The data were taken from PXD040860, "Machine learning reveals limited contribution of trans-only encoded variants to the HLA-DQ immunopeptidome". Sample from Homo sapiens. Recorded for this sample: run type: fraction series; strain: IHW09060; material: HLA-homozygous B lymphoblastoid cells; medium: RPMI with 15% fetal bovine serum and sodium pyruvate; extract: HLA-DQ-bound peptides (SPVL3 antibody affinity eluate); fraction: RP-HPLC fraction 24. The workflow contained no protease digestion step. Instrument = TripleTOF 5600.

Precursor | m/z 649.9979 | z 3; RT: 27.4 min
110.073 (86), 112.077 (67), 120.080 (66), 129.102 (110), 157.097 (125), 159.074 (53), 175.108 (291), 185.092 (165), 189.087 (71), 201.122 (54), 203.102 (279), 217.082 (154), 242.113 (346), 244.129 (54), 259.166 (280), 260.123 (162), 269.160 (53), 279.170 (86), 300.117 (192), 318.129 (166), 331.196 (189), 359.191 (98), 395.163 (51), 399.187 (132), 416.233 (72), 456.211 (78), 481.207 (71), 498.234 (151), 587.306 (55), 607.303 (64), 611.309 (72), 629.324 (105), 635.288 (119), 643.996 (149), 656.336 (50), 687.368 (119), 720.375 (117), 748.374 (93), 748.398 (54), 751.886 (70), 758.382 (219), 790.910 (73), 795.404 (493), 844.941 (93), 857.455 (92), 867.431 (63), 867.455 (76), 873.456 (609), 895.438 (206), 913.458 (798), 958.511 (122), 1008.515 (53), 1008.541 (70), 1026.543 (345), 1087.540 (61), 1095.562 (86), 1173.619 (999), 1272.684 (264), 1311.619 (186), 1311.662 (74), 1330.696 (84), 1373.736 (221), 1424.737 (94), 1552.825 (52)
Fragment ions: 279.170 [y2], 416.233 [y3], 913.458 [y7], 1026.543 [y8], 1173.619 [y9], 587.306 [y9(2+)], 1272.684 [y10], 1373.736 [y11], 687.368 [y11(2+)], 751.886 [y12(2+)], 795.404 [y13(2+)], 844.941 [y14(2+)], 873.456 [y15(2+)], 203.102 [b2], 260.123 [b3], 359.191 [b4], 895.438 [y7-18], 1008.515 [y8-18], 185.092 [b2-18], 242.113 [b3-18], 758.382 [b14-17(2+)], 175.108 [a2], 331.196 [a4], 643.996 [precursor-18(3+)], 129.102 [int(GV-28)], 157.097 [int(GV)], 159.074 [int(TG)], 189.087 [int(SE-28)], 201.122 [int(TV)], 217.082 [int(SE)], 244.129 [int(GVS)], 300.117 [int(SET-18)], 318.129 [int(SET)], 498.234 [int(PRED)], 635.288 [int(PREDH)], 748.374 [int(PREDHL)], 110.073 [imm H], 120.080 [imm F]
Putative peptide: TTGVSETVFLPREDHLF 99%
Calculated monoisotopic mass: 1946.9738 Da
Share of listed intensity explained: 77%
Bonds covered: 11 of 16
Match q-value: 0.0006
Protein's organism: Homo sapiens
Precursor neutral mass: 1946.972 Da
Order taken from the database: P11-D14, L16-F17